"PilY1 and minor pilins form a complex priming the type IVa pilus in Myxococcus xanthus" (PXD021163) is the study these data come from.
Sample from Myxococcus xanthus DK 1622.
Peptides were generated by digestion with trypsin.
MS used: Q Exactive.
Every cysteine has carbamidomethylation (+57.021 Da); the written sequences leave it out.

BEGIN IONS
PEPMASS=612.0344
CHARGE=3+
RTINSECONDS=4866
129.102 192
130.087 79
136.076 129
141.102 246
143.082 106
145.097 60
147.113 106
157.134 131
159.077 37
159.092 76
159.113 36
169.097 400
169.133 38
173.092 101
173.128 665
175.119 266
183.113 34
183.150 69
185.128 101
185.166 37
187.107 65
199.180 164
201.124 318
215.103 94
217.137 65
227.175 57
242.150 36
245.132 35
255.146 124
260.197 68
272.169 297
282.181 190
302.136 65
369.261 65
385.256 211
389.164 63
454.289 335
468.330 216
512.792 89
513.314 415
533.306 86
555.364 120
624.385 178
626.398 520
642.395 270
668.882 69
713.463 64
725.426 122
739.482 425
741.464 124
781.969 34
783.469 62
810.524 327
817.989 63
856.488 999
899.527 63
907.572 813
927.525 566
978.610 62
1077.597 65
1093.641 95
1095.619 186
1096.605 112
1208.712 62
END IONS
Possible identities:
  RLVVSSVDAPALLQLPR (99%)
Molecular formula: C82H144N24O23
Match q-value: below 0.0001
Organism: Myxococcus xanthus
Marked peaks:
141.102: int. AP-CO
157.134: int. AL-CO
159.113: int. VS-CO
169.097: int. AP
175.119: y1
185.128: int. AL
187.107: int. VS
199.180: int. LL-CO
215.103: int. VD
227.175: int. LL
242.150: int. LQ
255.146: y2-NH3
272.169: y2
282.181: int. PAL
302.136: int. SVD
369.261: b3
385.256: y3
389.164: int. SSVD
454.289: y8++
468.330: b4
512.792: b10++
513.314: y4
555.364: b5
624.385: b6-H2O
626.398: y5
642.395: b6
713.463: a7
725.426: b14++
739.482: y6
741.464: b7
781.969: b15++
810.524: y7
856.488: b8
899.527: a9
907.572: y8
927.525: b9
978.610: y9
1077.597: b11-H2O
1093.641: y10
1095.619: b11
1208.712: b12